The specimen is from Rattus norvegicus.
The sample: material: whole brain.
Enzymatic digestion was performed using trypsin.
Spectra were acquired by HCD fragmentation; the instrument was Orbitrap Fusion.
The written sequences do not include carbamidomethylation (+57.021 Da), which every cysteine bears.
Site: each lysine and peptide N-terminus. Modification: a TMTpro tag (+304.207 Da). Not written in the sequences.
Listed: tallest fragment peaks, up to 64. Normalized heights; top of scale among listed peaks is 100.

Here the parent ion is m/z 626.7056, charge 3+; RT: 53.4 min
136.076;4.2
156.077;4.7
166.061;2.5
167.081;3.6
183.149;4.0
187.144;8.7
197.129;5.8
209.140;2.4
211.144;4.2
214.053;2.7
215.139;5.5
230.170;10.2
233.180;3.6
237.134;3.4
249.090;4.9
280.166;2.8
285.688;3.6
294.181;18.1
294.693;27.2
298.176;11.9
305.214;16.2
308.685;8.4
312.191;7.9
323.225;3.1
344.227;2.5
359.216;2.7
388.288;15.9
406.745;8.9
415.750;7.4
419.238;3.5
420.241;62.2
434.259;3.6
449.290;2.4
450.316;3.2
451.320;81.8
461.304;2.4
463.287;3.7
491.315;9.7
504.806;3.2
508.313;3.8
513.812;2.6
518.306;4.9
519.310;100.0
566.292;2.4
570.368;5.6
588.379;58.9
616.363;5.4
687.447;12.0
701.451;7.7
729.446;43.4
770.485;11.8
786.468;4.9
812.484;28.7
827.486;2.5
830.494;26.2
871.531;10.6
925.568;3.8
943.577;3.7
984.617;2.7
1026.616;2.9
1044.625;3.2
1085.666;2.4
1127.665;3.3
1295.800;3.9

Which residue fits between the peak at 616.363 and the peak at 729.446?
A difference of 113.083 is observed; it matches leucine or isoleucine (L/I), residue mass 113.084.

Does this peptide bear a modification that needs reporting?
Yes, this peptide carries oxidation on M8.

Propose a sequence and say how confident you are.
DVPLTLTM(+15.99)VHK (very high)

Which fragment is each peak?
451.320 y1, 588.379 y2, 294.693 y2^2, 687.447 y3, 344.227 y3^2, 420.241 b1, 519.310 b2, 616.363 b3, 729.446 b4, 830.494 b5, 943.577 b6, 1044.625 b7, 570.368 y2-18, 770.485 y4-64, 871.531 y5-64, 984.617 y6-64, 1085.666 y7-64, 1295.800 y9-64, 812.484 b5-18, 925.568 b6-18, 1026.616 b7-18, 1127.665 b8-64, 491.315 a2, 701.451 a4, 183.149 int(PL-28), 187.144 int(LT-28), 197.129 int(VP), 209.140 int(VH-28), 211.144 int(PL), 215.139 int(LT), 237.134 int(VH), 249.090 int(TM(+15.99)), 294.181 int(PLT-18), 312.191 int(PLT), 305.214 whole tag

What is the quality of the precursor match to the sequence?
The calculated m/z is 626.7053, so the error is +0.4 ppm.